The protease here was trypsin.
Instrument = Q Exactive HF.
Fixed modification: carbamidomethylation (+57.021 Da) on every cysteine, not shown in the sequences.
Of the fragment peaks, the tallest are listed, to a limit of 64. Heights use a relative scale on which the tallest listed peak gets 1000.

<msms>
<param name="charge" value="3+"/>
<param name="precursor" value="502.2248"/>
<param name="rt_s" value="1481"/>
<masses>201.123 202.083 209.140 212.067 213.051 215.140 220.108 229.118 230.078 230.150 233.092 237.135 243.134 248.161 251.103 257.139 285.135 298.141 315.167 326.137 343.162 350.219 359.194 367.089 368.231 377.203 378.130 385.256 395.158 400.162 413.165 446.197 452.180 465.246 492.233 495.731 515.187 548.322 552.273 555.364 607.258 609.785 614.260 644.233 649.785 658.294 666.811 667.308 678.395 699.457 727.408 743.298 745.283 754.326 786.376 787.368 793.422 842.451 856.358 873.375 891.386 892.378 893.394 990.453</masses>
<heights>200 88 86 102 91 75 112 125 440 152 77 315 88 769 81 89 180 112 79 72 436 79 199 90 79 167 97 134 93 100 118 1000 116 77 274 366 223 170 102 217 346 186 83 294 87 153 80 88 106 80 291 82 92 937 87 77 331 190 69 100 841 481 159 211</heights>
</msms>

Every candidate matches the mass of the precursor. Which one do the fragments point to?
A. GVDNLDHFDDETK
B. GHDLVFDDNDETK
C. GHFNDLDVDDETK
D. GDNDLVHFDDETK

(D)
The number of matched b and y ions is 7 for A, 3 for B, 4 for C and 12 for D.

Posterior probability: 0.99
Matched peaks: 446.20 = y7++ | 754.33 = y6+ | 891.39 = y7+ | 248.16 = y2+ | 230.08 = int(DN) | 343.16 = int(NDL) | 495.73 = y8++ | 607.26 = y5+ | 237.14 = int(VH) | 492.23 = y4+ | 515.19 = int(HFDD) | 990.45 = y8+ | 201.12 = int(DL-CO) | 359.19 = y3-H2O+ | 609.79 = y10++ | 285.14 = int(HF) | 377.20 = y3+ | 658.29 = y11-NH3++ | 230.15 = y2-H2O+ | 229.12 = int(DL) | 552.27 = y9++ | 400.16 = int(HFD) | 873.38 = y7-H2O+ | 378.13 = int(FDD) | 257.14 = int(HF-CO) | 202.08 = int(DN-CO) | 667.31 = y11++ isotope | 209.14 = int(VH-CO) | 666.81 = y11++ | 350.22 = int(LVH) | 465.25 = int(DLVH)